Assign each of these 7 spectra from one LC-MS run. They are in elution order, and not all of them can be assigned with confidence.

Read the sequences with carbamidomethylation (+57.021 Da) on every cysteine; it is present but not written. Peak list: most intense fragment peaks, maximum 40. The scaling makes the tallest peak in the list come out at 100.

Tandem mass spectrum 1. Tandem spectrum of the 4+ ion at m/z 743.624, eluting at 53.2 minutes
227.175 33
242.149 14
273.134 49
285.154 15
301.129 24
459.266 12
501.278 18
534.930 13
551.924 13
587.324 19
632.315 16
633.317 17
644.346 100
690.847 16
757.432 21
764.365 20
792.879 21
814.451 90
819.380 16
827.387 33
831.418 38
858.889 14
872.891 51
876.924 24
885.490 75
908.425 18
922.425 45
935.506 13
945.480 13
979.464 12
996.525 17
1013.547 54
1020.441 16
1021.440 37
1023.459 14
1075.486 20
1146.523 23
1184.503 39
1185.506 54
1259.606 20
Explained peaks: 459.266: y4, 587.324: y5 +Q, 644.346: y6 +G, 757.432: y7 +L, 814.451: y8 +G, 885.490: y9 +A, 1013.547: y10 +Q, 876.924: y16++, 285.154: b3 +ANV, 690.847: b12++, 764.365: b13++ +M[+15.9949], 792.879: b14++ +G, 872.891: b15++ +C, 922.425: b16++ +V, 996.525: y10-NH3, 242.149: int(IQ)
Sequences that fit:
1. ANVKPEQVDHVYM[+15.9949]GCVIQAGLGQNVAR via the M+2 peak, probability 99%
Mods: oxidation on M13
Elemental formula: C126H205N39O40S2
Share of listed intensity explained: 51%
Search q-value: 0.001
Precursor neutral mass: 2970.467 Da (M+2 peak)

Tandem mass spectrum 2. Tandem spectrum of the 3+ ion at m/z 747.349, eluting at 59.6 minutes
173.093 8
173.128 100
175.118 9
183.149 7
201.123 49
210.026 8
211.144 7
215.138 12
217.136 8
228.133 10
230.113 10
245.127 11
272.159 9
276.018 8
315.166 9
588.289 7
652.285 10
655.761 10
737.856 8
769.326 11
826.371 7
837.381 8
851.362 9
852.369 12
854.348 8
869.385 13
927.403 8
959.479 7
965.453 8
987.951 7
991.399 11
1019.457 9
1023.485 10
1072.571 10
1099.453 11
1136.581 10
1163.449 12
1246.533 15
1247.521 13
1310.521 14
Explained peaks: 175.118: y1 +R, 652.285: y5, 854.348: y7 +SD, 991.399: y8 +H, 1163.449: y10 +GD, 1310.521: y11 +F, 655.761: y11++, 769.326: y13++ +NI, 869.385: y15++ +SL, 1019.457: y18++ +ATQ, 201.123: b2 +TV, 272.159: b3 +A, 588.289: b6 +TQS, 927.403: y8-CH4SO, 1099.453: y10-CH4SO, 837.381: y15-CH4SO++, 173.128: a2, 173.093: int(AT), 228.133: int(LN), 230.113: int(TQ), 315.166: int(SLN)
Sequences that fit:
1. TVATQSLNIFGDHSDVM[+15.9949]ACR via the M+2 peak, probability 99%
Mods: oxidation on M17
Elemental formula: C92H148N28O33S2
Share of listed intensity explained: 65%
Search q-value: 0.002
Precursor neutral mass: 2239.025 Da (M+2 peak)

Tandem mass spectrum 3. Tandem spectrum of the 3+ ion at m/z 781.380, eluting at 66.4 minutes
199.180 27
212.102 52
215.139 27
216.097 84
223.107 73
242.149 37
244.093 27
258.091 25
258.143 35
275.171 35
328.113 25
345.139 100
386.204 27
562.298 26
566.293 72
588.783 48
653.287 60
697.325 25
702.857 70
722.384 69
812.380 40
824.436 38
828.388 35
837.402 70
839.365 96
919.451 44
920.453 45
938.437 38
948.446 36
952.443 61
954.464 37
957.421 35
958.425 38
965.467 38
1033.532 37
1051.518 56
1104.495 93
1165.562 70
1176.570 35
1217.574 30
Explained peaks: 275.171: y2 +QK, 566.293: y4 +YQ, 722.384: y6 +GV, 837.402: y7 +D, 965.467: y8 +Q, 1176.570: y10 +PN, 588.783: y10++, 653.287: b6, 839.365: b7 +W, 952.443: b8 +I, 1051.518: b9 +V, 1165.562: b10 +N, 258.143: y2-NH3, 386.204: y3-NH3, 948.446: y8-NH3, 212.102: int(NP), 216.097: int(QD-CO), 244.093: int(QD)
Sequences that fit:
1. DGTEIHWIVNPNQDGVYQQK via the M+1 peak, probability 99%
Mods: none
Elemental formula: C103H153N29O34
Share of listed intensity explained: 51%
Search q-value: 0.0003
Precursor neutral mass: 2341.118 Da (M+1 peak)

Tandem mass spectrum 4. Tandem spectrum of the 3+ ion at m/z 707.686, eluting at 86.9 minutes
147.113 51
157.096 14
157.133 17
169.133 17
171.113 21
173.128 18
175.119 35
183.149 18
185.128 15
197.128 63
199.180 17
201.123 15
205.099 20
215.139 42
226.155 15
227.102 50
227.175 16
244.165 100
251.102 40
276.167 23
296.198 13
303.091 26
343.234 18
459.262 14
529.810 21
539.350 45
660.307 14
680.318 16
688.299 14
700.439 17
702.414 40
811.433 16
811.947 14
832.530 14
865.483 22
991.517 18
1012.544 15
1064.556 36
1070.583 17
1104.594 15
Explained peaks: 147.113: y1 +K, 244.165: y2 +P, 343.234: y3 +V, 539.350: y5 +PV, 702.414: y6 +Y, 865.483: y7 +Y, 1012.544: y8 +F, 688.299: b6, 226.155: y2-H2O, 296.198: int(PVV), 459.262: int(YPVV)
Sequences that fit:
1. MQEEGIYVTGFYYPVVPK via the M+1 peak, probability 90%
Mods: none
Elemental formula: C101H146N20O28S
Share of listed intensity explained: 34%
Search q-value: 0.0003
Precursor neutral mass: 2120.036 Da (M+1 peak)

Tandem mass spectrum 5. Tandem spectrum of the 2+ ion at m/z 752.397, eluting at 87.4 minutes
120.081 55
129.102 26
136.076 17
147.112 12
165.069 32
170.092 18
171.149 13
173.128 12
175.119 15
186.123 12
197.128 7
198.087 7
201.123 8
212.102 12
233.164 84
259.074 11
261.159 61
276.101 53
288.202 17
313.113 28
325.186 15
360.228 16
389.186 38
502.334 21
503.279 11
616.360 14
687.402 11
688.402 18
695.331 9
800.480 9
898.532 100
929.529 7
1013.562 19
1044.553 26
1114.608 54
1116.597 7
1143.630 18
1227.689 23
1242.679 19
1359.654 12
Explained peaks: 175.119: y1 +R, 502.334: y4 +LLT, 688.402: y6 +AD, 898.532: y8 +PI, 1013.562: y9 +D, 1114.608: y10 +T, 1227.689: y11 +I, 276.101: b2 +M[+15.9949]Q, 389.186: b3 +I, 212.102: b2-CH4SO, 259.074: b2-NH3, 325.186: b3-CH4SO
Sequences that fit:
1. M[+15.9949]QITDPIADLLTR via the M+1 peak, probability 99%
Mods: oxidation on M1
Elemental formula: C64H111N17O22S
Share of listed intensity explained: 40%
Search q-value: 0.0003
Precursor neutral mass: 1502.779 Da (M+1 peak)

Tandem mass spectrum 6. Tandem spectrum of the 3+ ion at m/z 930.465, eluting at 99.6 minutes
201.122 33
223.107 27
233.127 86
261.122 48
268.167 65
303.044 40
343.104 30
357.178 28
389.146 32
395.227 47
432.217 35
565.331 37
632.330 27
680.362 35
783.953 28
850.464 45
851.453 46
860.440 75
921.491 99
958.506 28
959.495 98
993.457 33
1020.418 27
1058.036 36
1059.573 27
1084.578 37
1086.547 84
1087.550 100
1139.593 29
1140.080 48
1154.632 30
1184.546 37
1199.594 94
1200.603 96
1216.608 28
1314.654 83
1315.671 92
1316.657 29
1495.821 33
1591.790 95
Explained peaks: 395.227: y3 +FTK, 565.331: y5 +AV, 680.362: y6 +D, 850.464: y8 +GL, 921.491: y9 +A, 1084.578: y10 +Y, 1199.594: y11 +D, 1086.547: b10, 1314.654: b12 +LD, 357.178: int(AGLD), 389.146: int(LDC), 1087.550: b10 isotope, 1200.603: y11 isotope
Sequences that fit:
1. VSGIRPAFEELDCLDYAGLDAVFTK via the M+3 peak, probability 90%
Mods: only the fixed ones
Elemental formula: C125H192N30O40S
Share of listed intensity explained: 40%
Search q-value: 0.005
Precursor neutral mass: 2788.373 Da (M+3 peak)

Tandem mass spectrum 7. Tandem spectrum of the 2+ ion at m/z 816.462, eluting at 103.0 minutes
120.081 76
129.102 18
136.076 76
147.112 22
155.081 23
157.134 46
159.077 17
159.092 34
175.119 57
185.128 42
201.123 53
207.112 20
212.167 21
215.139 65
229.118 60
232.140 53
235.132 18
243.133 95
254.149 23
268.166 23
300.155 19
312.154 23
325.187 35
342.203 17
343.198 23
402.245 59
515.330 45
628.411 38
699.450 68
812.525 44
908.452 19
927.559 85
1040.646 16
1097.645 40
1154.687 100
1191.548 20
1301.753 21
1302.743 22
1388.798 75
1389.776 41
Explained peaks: 175.119: y1 +R, 232.140: y2 +G, 402.245: y4 +GI, 515.330: y5 +L, 628.411: y6 +L, 699.450: y7 +A, 927.559: y9 +DI, 1040.646: y10 +L, 1154.687: y12 +GG, 1301.753: y13 +F, 1388.798: y14 +S, 243.133: b2 +IE, 312.154: b3-H2O, 215.139: a2, 157.134: int(IA-CO), 185.128: int(IA), 201.123: int(LD-CO), 229.118: int(LD), 300.155: int(DIA), 342.203: int(LDI), 120.081: Imm-F
Sequences that fit:
1. IESFGGLDIALLGIGR via the M+1 peak, probability 75%
2. IESFGGIDIALLGIGR via the M+1 peak, probability 25%
Precursor neutral mass: 1630.909 Da (M+1 peak)

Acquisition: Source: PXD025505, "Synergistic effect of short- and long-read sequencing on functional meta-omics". Sample conditions: organism: human gut metagenome; material: feces; clinical group: healthy; extract: protein fraction from sequential DNA/RNA/protein extraction, in-gel tryptic digest. Proteins were cut into peptides with trypsin. Tandem mass spectra were obtained on Q Exactive HF.